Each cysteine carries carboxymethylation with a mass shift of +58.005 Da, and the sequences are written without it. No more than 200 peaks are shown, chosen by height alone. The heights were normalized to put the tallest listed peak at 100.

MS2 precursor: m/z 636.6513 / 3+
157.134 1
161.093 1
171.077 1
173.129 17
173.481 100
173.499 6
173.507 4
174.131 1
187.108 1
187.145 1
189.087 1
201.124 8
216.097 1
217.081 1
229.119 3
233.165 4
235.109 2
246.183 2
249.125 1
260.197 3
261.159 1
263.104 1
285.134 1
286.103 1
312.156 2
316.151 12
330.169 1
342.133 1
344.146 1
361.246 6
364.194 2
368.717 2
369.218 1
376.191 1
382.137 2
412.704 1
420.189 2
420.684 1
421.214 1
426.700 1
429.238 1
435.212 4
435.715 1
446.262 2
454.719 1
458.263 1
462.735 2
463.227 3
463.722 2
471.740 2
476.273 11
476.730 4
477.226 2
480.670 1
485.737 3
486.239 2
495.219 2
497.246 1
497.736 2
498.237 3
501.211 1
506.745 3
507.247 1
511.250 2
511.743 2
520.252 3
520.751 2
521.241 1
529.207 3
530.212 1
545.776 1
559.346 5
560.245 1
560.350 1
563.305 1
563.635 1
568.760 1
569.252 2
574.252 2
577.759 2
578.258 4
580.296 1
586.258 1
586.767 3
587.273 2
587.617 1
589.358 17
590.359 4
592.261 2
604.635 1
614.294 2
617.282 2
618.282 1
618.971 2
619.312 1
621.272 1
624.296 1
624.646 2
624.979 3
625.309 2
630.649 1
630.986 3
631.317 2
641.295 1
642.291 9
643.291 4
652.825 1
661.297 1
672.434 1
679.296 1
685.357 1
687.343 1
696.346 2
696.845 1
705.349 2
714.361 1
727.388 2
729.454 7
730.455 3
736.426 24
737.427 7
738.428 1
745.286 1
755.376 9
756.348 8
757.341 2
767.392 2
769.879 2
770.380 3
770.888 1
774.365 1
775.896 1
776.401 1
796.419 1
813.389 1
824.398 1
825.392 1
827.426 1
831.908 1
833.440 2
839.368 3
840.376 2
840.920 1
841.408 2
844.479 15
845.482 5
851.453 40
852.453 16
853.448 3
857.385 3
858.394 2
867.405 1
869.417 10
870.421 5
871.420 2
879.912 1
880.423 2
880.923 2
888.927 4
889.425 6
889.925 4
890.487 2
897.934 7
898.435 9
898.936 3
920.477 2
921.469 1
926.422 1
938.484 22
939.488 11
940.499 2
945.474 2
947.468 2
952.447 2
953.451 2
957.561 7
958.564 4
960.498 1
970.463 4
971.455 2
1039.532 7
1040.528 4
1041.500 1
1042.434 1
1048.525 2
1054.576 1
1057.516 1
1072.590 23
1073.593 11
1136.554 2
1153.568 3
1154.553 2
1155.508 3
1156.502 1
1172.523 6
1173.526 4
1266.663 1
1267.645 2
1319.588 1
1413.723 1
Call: LN(deam)EHFLNTSDFLDTIK - 98%
PTMs: deamidation on N2
Molecular formula: C86H130N20O29
Theoretical neutral mass: 1906.9313 Da
Intensity explained: 49%
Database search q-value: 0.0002
Measured neutral mass: 1906.932 Da
Residues whose order the peaks leave open: I15-K16
Peaks accounted for: 161.093 is TS-CO internal, 171.077 is TS-H2O internal, 189.087 is TS internal, 201.124 is a2, 216.097 is NT internal, 217.081 is DT internal, 229.119 is b2, 233.165 is FL-CO internal, 235.109 is DF-CO internal, 260.197 is y2, 261.159 is FL internal, 263.104 is DF internal, 285.134 is HF internal, 330.169 is a3, 361.246 is y3, 368.717 is y6^2, 369.218 is y6^2 13C, 376.191 is DFL internal, 382.137 is N(deam)EH internal, 426.700 is b7-NH3^2, 435.212 is b7^2, 435.715 is b7^2 13C, 458.263 is y4-H2O, 476.273 is y4, 476.730 is b8-H2O^2, 477.226 is b8-NH3^2, 485.737 is b8^2, 486.239 is b8^2 13C, 495.219 is b4, 520.252 is b9-H2O^2, 520.751 is b9-H2O^2 13C, 529.207 is N(deam)EHF internal, 530.212 is N(deam)EHF internal 13C, 577.759 is b10-H2O^2, 578.258 is b10-NH3^2, 586.767 is b10^2, 587.273 is b10^2 13C, 589.358 is y5, 590.359 is y5 13C, 614.294 is a5, 630.649 is precursor-H2O^3, 630.986 is precursor-H2O^3 13C, 631.317 is precursor-H2O^3 13C2, 642.291 is b5, 643.291 is b5 13C, 736.426 is y6, 737.427 is y6 13C, 738.428 is y6 13C2, 755.376 is b6, 767.392 is y13-NH3^2, 775.896 is y13^2, 776.401 is y13^2 13C, 831.908 is y14-NH3^2, 833.440 is y7-H2O, 851.453 is y7, 852.453 is y7 13C, 869.417 is b7, 870.421 is b7 13C, 871.420 is b7 13C2, 888.927 is y15-H2O^2, 889.425 is y15-NH3^2, 889.925 is y15-NH3^2 13C, 897.934 is y15^2, 898.435 is y15^2 13C, 898.936 is y15^2 13C2, 920.477 is y8-H2O, 938.484 is y8, 939.488 is y8 13C, 940.499 is y8 13C2, 952.447 is b8-H2O, 953.451 is b8-H2O 13C, 970.463 is b8, 1039.532 is y9, 1040.528 is y9 13C, 1136.554 is y10-NH3, 1153.568 is y10, 1155.508 is b10-NH3, 1156.502 is b10-NH3 13C, 1172.523 is b10, 1173.526 is b10 13C, 1266.663 is y11, 1319.588 is b11, 1413.723 is y12

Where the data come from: Species of origin: Sus scrofa. Conditions of this sample: material: vocal fold; treatment: native (not decellularized). Proteolysis: trypsin. Spectrometer: Orbitrap Fusion.